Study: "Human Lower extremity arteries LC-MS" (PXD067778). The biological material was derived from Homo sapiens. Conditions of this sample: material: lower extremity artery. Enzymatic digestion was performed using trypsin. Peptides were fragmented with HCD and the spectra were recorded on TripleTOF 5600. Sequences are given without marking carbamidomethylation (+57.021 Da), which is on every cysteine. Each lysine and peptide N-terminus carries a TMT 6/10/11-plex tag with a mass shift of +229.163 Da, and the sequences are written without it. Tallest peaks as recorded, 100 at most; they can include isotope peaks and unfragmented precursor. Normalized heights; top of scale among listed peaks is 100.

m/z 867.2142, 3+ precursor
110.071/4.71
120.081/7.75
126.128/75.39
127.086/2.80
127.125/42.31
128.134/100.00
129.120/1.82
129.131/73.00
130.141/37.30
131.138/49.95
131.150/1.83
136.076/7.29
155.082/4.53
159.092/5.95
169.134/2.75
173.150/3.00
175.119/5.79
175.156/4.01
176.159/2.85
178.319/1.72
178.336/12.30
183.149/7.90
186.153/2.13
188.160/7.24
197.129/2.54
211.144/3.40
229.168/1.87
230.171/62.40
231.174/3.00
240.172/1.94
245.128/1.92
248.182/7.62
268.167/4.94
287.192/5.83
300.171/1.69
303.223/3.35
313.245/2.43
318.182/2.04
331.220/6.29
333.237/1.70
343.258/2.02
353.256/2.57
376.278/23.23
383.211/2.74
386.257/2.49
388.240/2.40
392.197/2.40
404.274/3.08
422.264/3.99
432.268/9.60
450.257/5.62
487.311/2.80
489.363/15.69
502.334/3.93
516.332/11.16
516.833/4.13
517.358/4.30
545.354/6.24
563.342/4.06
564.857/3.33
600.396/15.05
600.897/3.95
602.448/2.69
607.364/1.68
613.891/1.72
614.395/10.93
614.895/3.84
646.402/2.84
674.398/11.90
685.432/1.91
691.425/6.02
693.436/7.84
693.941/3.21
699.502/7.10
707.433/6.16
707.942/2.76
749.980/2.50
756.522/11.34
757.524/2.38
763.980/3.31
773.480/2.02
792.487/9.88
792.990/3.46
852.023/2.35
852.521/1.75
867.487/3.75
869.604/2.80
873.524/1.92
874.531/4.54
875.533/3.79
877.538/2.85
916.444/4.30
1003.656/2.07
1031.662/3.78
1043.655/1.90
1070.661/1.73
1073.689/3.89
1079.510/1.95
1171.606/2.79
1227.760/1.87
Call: TTIEKPVWLGFLGPIIK - high
Formula: C118[13C]12H210N23[15N]3O28 | Calculated monoisotopic mass: 2598.6122 Da | Precursor mass error: +3.3 ppm | Matched intensity: 77% | Protein: Ceruloplasmin (CP, P00450) | Stretches of unproven order: none
Annotated peaks: y1 +K (376.278); y2 +I (489.363); y3 +I (602.448); y4 +P (699.502); y5 +G (756.522); y6 +L (869.604); y8 +GF (1073.689); b1 +T (331.220); b2 +T (432.268); b3 +I (545.354); b4 +E (674.398); b5 +K (1031.662); b5++ (516.332); b6++ +P (564.857); b7++ +V (614.395); b8++ +W (707.433); b9++ +L (763.980); b10++ +G (792.487); a1 (303.223); a2 (404.274); a3 (517.358); a4 (646.402); a5 (1003.656); int LGP (268.167); int LGF (318.182); int PVW (383.211); int IEK (600.396); immonium F (120.081); immonium W (159.092); whole tag (230.171); reporter ion (126.128); reporter ion (127.125); reporter ion (128.134); reporter ion (129.131); reporter ion (130.141); reporter ion (131.138); reporter ion (131.150); whole tag isotope (231.174); b5++ isotope (516.833); b7++ isotope (614.895); y5 isotope (757.524); b10++ isotope (792.990)